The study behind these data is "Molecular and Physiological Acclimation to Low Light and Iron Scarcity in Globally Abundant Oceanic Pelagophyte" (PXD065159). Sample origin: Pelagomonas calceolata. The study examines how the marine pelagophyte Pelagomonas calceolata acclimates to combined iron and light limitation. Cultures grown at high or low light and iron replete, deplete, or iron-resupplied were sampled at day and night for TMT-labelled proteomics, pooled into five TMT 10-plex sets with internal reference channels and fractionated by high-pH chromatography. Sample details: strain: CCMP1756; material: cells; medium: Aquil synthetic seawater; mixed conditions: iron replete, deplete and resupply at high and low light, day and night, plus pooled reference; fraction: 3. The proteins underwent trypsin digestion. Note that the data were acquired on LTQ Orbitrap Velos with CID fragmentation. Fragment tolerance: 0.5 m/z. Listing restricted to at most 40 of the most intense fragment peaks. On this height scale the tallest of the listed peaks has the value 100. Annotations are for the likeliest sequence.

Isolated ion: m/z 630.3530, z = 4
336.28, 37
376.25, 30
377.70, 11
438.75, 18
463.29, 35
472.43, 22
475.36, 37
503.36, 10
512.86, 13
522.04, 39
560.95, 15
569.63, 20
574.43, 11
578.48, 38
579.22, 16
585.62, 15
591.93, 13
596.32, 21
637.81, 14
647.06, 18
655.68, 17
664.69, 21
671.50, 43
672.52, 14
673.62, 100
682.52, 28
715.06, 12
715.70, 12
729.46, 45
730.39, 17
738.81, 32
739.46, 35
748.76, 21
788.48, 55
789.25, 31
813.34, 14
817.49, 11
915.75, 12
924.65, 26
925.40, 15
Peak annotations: 336.28 is y4++, 376.25 is y1+, 472.43 is y7++, 475.36 is y2+, 522.04 is y8++, 574.43 is y3+, 578.48 is y9++, 596.32 is b11++, 637.81 is b12-H2O++, 647.06 is b12++, 664.69 is y11++, 671.50 is y4+, 672.52 is y4+ isotope, 673.62 is b13-H2O++, 682.52 is b13++, 729.46 is b7+, 730.39 is b7+ isotope, 738.81 is b14++, 788.48 is b15++, 924.65 is b18++
Ranked matches:
  [+229.1629]-GAGSGGLFEDATALVGNTPVVK[+229.1629] (90%)
Formula: C106[13C]8H186N26[15N]2O35
Precursor error: -0.6 ppm
Intensity explained: 65%
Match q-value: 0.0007
Protein: Tryptophan synthase beta chain-like PALP domain-containing protein (PECAL_2P12200, A0A8J2WTY2)
Location: 69-90